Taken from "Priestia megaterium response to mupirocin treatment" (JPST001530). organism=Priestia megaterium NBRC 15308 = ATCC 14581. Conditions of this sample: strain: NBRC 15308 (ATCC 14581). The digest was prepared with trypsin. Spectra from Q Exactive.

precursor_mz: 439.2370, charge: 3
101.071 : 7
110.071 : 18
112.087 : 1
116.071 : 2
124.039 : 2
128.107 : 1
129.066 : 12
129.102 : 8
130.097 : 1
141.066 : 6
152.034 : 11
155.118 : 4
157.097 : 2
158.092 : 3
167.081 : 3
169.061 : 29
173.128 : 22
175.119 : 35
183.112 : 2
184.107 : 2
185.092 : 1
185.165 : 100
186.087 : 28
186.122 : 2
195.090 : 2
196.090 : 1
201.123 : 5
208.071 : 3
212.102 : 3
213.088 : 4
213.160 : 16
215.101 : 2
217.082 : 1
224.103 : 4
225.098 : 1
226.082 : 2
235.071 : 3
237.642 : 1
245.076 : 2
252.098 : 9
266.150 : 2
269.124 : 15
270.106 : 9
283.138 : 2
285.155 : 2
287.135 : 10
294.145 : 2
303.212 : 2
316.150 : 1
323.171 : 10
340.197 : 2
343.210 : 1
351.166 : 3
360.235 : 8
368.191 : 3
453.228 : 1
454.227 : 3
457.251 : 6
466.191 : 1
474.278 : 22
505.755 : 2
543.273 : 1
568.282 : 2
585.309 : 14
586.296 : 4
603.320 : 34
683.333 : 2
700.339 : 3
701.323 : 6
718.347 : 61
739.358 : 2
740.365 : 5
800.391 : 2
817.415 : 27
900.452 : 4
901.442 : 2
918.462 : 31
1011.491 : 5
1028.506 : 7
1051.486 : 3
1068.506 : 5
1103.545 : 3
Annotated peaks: y1+ +R at 175.119, y2+ +K at 303.212, y3+ +G at 360.235, y4+ +N at 474.278, y4++ at 237.642, y5+ +E at 603.320, y6+ +D at 718.347, y7+ +V at 817.415, y8+ +T at 918.462, y10+ +GQ at 1103.545, b2+ +LV at 213.160, y1-NH3+ at 158.092, y3-NH3+ at 343.210, y4-NH3+ at 457.251, y5-H2O+ at 585.309, y5-NH3+ at 586.296, y6-H2O+ at 700.339, y6-NH3+ at 701.323, y6-NH3++ at 351.166, y7-NH3+ at 800.391, y8-H2O+ at 900.452, y8-NH3+ at 901.442, y9-H2O+ at 1028.506, y10-H2O++ at 543.273, a2+ at 185.165, internal VG-CO at 129.102, internal VG at 157.097, internal TV-CO at 173.128, internal TV-H2O at 183.112, internal GQ at 186.087, internal GK at 186.122, internal TV at 201.123, internal VD at 215.101, internal DE-CO at 217.082, internal DE at 245.076, internal GQT-H2O at 269.124, internal VGQ at 285.155, internal GQT at 287.135, internal TVD at 316.150, imm(Q) at 101.071, imm(R-NH3) at 112.087
Matches:
* LVGQTVDENGKR (0.99)
Elemental formula: C54H94N18O20
Error: -0.0 ppm
Matched intensity: 73%
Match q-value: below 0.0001
Species: Priestia megaterium
Observed mass: 1314.689 Da
Residues whose order the peaks leave open: L1-V2, G3-Q4